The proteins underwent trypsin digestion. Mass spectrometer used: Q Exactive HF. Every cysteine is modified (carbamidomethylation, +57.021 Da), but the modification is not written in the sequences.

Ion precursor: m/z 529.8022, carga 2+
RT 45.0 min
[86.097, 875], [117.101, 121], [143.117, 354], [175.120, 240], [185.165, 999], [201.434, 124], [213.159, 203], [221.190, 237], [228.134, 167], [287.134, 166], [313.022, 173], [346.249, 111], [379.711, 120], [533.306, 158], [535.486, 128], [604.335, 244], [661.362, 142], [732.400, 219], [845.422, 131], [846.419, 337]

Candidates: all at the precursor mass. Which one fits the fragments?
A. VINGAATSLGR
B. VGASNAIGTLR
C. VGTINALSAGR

A, sequence VINGAATSLGR.

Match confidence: 0.99
Ion assignments:
175.12  y1
533.31  y5
604.34  y6
732.40  y8
213.16  b2
185.17  a2
228.13  internal IN
86.10  L/I immonium